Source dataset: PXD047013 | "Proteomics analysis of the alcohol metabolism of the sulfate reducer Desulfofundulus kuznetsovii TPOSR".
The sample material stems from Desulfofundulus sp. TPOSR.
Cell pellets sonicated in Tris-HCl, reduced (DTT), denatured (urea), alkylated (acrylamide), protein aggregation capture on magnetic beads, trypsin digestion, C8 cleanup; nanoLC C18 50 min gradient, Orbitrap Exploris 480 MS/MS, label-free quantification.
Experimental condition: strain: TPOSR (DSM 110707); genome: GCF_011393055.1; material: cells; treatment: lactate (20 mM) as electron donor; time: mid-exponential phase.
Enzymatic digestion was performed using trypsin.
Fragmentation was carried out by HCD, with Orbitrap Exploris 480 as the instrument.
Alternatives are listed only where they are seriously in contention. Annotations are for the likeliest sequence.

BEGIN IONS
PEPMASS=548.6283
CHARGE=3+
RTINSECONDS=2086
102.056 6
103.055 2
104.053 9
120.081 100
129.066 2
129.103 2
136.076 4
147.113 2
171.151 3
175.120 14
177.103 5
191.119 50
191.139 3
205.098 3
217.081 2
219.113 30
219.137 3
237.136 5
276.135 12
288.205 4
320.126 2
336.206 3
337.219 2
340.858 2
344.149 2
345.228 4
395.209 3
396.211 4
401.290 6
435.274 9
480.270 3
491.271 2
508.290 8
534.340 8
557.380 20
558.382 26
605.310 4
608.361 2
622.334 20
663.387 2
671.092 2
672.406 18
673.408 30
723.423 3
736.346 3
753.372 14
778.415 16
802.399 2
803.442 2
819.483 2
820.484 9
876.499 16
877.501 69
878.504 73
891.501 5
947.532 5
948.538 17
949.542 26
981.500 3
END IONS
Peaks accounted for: 622.334 is y5 | 778.415 is b7 | 753.372 is y6 | 175.120 is y1 | 435.274 is b4 | 104.053 is Imm-M | 534.340 is b5 | 508.290 is y4 | 102.056 is Imm-E | 237.136 is b2 | 891.501 is b8 | 345.228 is y3 | 136.076 is Imm-Y | 605.310 is y10^2 | 336.206 is b3 | 736.346 is y6-NH3 | 663.387 is b6
Candidates:
#1 HVVVVEDIMNYAVR [99%]
Modified residues: none; Matched intensity: 19%; Backbone bonds with an ion: 11 of 13; Protein: MoxR-like ATPase (SAMN02745219_00196, A0A1M6ALU6); Location: 246-259; Observed mass: 1642.863 Da; Order not shown by the fragments: H1-V2, A12-V13
Probably mixed in: FAGFDGVIIR/2 at m/z 547.81, with 219.113 is b2 | 276.135 is b3 | 288.205 is y2 | 401.290 is y3 | 557.380 is y5 | 672.406 is y6 | 819.483 is y7 | 876.499 is y8 | 947.532 is y9